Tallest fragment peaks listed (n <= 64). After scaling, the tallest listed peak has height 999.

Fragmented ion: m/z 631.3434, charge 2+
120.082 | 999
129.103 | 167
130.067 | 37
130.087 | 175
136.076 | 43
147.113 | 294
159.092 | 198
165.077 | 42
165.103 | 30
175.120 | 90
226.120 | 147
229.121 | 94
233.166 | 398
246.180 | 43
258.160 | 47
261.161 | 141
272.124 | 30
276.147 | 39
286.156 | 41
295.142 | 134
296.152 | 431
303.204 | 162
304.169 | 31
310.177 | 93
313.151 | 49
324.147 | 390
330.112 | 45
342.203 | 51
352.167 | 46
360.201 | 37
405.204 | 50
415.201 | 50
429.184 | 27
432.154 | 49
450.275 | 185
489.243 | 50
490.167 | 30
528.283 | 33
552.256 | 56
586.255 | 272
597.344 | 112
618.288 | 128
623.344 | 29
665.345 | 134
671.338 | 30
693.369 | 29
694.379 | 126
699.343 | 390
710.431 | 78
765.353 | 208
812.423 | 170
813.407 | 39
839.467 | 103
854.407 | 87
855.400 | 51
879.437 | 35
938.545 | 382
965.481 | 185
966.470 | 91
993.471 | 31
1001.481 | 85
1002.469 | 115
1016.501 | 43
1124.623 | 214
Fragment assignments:
F immonium	120.082
y1-H2O+	129.103
y1-NH3+	130.087
y1+	147.113
W immonium	159.092
VE internal	229.121
LF-CO internal	233.166
y2+	246.180
WV-CO internal	258.160
LF internal	261.161
WV internal	286.156
a2+	296.152
y3+	303.204
FGV internal	304.169
b2+	324.147
VEL internal	342.203
FFG internal	352.167
b3-H2O+	405.204
WVE internal	415.201
y4+	450.275
WVEL internal	528.283
b4+	552.256
y5+	597.344
b5+	665.345
y6+	710.431
b6+	812.423
y7+	839.467
y8+	938.545
b8+	1016.501
y9+	1124.623
Rank 1: HWVELFFGVK
Certainty: very high
Alternatives: none
Modified residues: none; Calculated monoisotopic mass: 1260.6655 Da; Matched intensity: 65%; Cleavages seen: 9 of 9; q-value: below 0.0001; Observed mass: 1260.672 Da; Order not shown by the fragments: none

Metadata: The sample originates from Arabidopsis thaliana. Conditions of this sample: strain: Col-0; genotype: wild type; material: seedlings (cotyledons); treatment: none (no lincomycin); time: 6 days after sowing; extract: soluble protein fraction. Digest: trypsin. Instrument = Q Exactive.